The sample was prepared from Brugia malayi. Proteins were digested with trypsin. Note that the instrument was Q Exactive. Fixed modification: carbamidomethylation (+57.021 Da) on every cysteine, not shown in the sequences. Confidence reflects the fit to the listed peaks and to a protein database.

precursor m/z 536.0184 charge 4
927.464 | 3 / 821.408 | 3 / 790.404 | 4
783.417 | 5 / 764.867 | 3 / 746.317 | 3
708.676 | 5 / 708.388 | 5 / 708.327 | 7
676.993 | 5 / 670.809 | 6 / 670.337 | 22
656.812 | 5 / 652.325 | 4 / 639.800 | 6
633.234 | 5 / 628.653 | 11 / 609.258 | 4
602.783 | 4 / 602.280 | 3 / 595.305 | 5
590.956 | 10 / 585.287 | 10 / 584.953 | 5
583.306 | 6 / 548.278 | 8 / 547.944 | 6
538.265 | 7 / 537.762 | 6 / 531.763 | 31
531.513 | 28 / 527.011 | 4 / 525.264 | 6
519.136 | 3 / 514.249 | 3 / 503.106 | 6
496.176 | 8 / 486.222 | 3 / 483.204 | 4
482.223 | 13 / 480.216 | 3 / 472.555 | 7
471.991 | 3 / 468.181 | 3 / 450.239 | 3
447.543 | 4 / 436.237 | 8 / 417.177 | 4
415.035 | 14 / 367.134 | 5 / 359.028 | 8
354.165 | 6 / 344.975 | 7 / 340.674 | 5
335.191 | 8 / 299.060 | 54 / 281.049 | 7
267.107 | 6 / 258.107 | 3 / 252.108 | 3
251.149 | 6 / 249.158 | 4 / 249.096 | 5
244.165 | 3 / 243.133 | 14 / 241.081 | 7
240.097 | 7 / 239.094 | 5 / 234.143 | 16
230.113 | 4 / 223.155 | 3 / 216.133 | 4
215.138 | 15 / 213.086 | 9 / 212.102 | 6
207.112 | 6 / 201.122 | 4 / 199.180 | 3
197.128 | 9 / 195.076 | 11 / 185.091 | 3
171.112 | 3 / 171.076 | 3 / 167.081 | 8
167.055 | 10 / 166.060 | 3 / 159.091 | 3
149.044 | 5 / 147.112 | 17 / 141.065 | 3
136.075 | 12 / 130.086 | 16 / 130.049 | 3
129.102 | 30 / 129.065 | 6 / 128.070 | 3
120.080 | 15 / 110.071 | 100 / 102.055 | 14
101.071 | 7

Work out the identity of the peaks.
101.07 = a1; 102.06 = imm(E); 110.07 = imm(H); 120.08 = imm(F); 129.10 = y1-H2O; 130.09 = y1-NH3; 147.11 = y1; 159.09 = y3-H2O++; 201.12 = internal IS; 215.14 = internal EL-CO; 216.13 = y2-H2O; 223.16 = internal LH-CO; 230.11 = a2; 234.14 = y2; 240.10 = b2-H2O; 241.08 = b2-NH3; 243.13 = internal EL; 249.10 = internal EH-H2O; 251.15 = internal LH; 252.11 = internal HN; 258.11 = b2; 267.11 = internal EH; 335.19 = y3; 354.17 = b3-NH3; 367.13 = internal HND; 436.24 = y4; 472.56 = y12+++; 480.22 = internal LHND; 482.22 = b4-H2O; 483.20 = b4-NH3; 496.18 = internal HNDE; 525.26 = y9++; 531.51 = p-H2O++++; 531.76 = p-NH3++++; 537.76 = b9-H2O++; 538.27 = b9-H2O++ 13C; 547.94 = y14+++; 548.28 = y14+++ 13C; 583.31 = y5; 590.96 = y15+++; 595.31 = b5-H2O; 602.28 = b10-H2O++; 602.78 = b10-H2O++ 13C; 628.65 = y16+++; 639.80 = y11++; 652.33 = y6-H2O; 670.34 = y6; 670.81 = b11-H2O++; 708.33 = y12++; 708.39 = b6-H2O; 764.87 = y13++; 783.42 = y7; 821.41 = y14++

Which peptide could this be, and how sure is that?
QELEILHNDEHISFTTSK (confident, 99%)

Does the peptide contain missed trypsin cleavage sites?
No, none.

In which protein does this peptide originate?
BMA-MAG-1 (Bma-mag-1, A0A0K0JID9), residues 90 to 107.

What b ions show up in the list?
b2.